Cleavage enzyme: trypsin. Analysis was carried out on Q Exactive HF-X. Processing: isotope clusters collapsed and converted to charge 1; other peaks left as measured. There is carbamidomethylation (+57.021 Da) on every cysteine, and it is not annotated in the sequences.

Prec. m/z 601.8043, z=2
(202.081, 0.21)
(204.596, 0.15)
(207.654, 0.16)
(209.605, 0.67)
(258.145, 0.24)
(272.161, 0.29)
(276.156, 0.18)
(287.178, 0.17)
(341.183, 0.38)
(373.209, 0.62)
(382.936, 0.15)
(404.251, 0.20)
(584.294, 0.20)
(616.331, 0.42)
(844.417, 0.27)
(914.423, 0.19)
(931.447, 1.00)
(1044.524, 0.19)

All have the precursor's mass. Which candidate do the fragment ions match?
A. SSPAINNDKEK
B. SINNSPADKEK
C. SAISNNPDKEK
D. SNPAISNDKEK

Selected: C, SAISNNPDKEK.

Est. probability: 0.99
Marked peaks: 276.156 [y2], 404.251 [y3], 616.331 [y5], 844.417 [y7], 931.447 [y8], 272.161 [b3], 258.145 [y2-H2O], 914.423 [y8-NH3], 341.183 [b4-H2O], 202.081 [int(SN)]